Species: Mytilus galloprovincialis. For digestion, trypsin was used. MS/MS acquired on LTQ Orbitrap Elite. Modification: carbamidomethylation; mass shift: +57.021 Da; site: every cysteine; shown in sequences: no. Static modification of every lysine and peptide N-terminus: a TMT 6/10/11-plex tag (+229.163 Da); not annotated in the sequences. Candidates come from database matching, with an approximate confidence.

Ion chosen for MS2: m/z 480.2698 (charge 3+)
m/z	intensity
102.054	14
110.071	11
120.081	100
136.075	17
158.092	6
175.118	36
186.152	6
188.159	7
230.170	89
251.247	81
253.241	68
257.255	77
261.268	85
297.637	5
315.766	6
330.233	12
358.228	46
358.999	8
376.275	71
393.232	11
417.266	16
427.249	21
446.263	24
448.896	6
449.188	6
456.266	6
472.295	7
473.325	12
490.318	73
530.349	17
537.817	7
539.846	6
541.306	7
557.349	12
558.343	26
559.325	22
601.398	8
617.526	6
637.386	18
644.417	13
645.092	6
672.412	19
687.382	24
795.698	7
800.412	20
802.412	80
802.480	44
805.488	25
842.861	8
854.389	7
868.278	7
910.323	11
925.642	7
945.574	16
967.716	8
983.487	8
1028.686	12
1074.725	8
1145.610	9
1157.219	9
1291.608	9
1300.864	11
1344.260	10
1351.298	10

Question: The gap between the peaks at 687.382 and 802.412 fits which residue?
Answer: With a residue mass of 115.027, aspartate (D) matches the gap of 115.030.

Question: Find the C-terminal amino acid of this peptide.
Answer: Lysine (K)

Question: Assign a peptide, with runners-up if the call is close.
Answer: QSIEDFNK (confidence 0.99)

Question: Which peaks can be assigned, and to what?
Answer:
y1 376.275
y2 490.318
y3 637.386
b1 358.228
b3 558.343
b4 687.382
b5 802.412
b2-18 427.249
a1 330.233
a2 417.266
a3 530.349
E immonium 102.054
F immonium 120.081
tag ion 230.170

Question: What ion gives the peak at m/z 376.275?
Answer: For m/z 376.275, the assignment is y1: the last residue (K), charge 1+.